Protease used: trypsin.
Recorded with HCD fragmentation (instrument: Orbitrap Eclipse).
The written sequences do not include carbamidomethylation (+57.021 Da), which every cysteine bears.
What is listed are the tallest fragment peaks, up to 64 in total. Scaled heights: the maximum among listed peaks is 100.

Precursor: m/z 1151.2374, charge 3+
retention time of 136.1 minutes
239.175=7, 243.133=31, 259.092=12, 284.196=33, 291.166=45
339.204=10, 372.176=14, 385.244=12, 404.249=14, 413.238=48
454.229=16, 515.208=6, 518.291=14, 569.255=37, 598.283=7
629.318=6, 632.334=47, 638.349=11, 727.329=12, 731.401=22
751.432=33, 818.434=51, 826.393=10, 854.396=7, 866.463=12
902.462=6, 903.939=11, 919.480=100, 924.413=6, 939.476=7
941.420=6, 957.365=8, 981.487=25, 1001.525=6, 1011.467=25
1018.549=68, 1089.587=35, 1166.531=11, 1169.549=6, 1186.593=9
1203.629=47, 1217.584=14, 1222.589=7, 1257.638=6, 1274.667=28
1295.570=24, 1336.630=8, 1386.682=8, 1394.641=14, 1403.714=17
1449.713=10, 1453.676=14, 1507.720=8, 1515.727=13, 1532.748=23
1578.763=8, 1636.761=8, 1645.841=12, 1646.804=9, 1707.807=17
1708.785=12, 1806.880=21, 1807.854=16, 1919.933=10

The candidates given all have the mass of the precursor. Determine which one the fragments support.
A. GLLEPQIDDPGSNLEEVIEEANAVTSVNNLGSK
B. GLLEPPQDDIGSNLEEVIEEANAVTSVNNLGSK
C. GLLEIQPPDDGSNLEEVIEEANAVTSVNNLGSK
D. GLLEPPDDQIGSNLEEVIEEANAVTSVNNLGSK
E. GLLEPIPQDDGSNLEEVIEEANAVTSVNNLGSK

Answer: A, GLLEPQIDDPGSNLEEVIEEANAVTSVNNLGSK. Compare the matched b and y ions: 26 for A, 23 for B, 24 for C, 23 for D and 23 for E.

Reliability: secure
Fragment matches: 243.133 -> LE internal | 259.092 -> EE internal | 284.196 -> b(3) | 291.166 -> y(3) | 339.204 -> PQI internal | 372.176 -> LEE internal | 385.244 -> a(4) | 404.249 -> y(4) | 413.238 -> b(4) | 454.229 -> PQID internal | 518.291 -> y(5) | 569.255 -> PQIDD internal | 598.283 -> PGSNLE internal | 629.318 -> y(13)-NH3 2+ | 632.334 -> y(6) | 638.349 -> b(6) | 731.401 -> y(7) | 751.432 -> b(7) | 818.434 -> y(8) | 866.463 -> b(8) | 902.462 -> y(9)-NH3 | 919.480 -> y(9) | 981.487 -> b(9) | 1001.525 -> y(10)-NH3 | 1018.549 -> y(10) | 1089.587 -> y(11) | 1186.593 -> y(12)-NH3 | 1203.629 -> y(12) | 1222.589 -> b(12) | 1257.638 -> y(13)-NH3 | 1274.667 -> y(13) | 1336.630 -> b(13) | 1386.682 -> y(14)-NH3 | 1403.714 -> y(14) | 1449.713 -> b(14) | 1515.727 -> y(15)-NH3 | 1532.748 -> y(15) | 1578.763 -> b(15) | 1645.841 -> y(16) | 1707.807 -> b(16) | 1806.880 -> b(17)